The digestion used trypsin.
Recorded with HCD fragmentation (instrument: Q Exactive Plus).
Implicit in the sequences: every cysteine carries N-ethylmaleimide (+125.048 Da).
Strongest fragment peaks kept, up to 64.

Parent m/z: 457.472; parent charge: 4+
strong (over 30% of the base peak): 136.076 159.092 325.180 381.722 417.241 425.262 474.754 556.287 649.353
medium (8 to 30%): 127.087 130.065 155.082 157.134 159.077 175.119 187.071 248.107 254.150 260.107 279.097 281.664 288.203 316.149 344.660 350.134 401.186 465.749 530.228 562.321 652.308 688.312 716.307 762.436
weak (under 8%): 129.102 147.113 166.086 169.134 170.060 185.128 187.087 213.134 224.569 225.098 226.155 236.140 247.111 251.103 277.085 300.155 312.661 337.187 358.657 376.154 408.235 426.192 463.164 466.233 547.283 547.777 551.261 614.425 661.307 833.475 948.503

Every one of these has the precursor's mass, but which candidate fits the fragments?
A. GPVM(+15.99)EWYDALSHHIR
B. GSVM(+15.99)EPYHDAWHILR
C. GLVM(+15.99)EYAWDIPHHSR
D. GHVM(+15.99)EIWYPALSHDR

Option A, GPVM(+15.99)EWYDALSHHIR. Matches (b and y ions) = 20 for A, 2 for B, 1 for C and 1 for D.

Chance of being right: 99%
Explained peaks:
mz,ion
136.076,imm Y
474.754,y8²⁺
649.353,y5
417.241,y7²⁺
381.722,y6²⁺
425.262,y3
325.180,y5²⁺
556.287,y9²⁺
159.092,imm W
562.321,y4
175.119,y1
281.664,y4²⁺
716.307,b6
279.097,int YD
155.082,b2
187.071,int DA
288.203,y2
127.087,a2
159.077,int DA-CO
762.436,y6
652.308,b6-CH4SO
254.150,b3
530.228,b5
465.749,y8-H2O²⁺
350.134,int YDA
688.312,a6
401.186,b4
157.134,int AL-CO
466.233,b5-CH4SO
408.235,y3-NH3
277.085,int M(+15.99)E
225.098,int SH
833.475,y7
376.154,int VM(+15.99)E
247.111,int VM(+15.99)
226.155,a3
463.164,int M(+15.99)EW
300.155,int DAL
185.128,int AL
251.103,int YD-CO
547.777,y9-NH3²⁺
213.134,y3²⁺
948.503,y8
337.187,b4-CH4SO
236.140,b3-H2O
547.283,y9-H2O²⁺